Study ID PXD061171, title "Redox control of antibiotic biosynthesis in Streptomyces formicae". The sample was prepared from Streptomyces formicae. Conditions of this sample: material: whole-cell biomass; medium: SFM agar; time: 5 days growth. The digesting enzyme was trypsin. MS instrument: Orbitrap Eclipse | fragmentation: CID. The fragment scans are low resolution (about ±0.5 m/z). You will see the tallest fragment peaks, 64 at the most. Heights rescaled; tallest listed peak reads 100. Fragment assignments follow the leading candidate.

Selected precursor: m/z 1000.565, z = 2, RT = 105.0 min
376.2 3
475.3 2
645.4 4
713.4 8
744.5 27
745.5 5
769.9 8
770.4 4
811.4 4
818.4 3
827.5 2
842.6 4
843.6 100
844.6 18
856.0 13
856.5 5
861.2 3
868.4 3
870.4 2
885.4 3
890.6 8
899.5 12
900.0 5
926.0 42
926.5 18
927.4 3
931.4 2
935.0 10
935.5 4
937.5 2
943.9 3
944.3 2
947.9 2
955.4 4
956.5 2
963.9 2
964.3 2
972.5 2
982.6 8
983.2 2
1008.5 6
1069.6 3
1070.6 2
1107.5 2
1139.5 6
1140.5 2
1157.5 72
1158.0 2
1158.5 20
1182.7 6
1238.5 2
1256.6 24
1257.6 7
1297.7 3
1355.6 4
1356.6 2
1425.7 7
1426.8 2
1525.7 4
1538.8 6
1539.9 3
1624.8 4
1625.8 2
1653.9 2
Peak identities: 818.4 is y9, 931.4 is y10, 1157.5 is y12, 1256.6 is y13, 1355.6 is y14, 1525.7 is y16, 1624.8 is y17, 376.2 is b1, 475.3 is b2, 645.4 is b4, 744.5 is b5, 843.6 is b6, 1069.6 is b8, 1182.7 is b9, 1297.7 is b10, 1425.7 is b12, 1538.8 is b13, 1653.9 is b14, 1139.5 is y12-H2O, 1238.5 is y13-H2O, 745.5 is b5+i, 844.6 is b6+i, 1070.6 is b8+i, 1140.5 is y12-H2O+i, 1257.6 is y13+i, 1356.6 is y14+i, 1426.8 is b12+i, 1539.9 is b13+i, 1625.8 is y17+i
Top candidate: [+304.2071]-AVGLVVPELDGALDGSAL (confident, 99%)
Molecular formula: C83[13C]7H151N19[15N]2O29
Monoisotopic mass: 1999.1162 Da
Protein: NAD-dependent glyceraldehyde-3-phosphate dehydrogenase (KY5_7208, A0A291QL37)
Protein positions: 218-235
Termini: one end was not made by the enzyme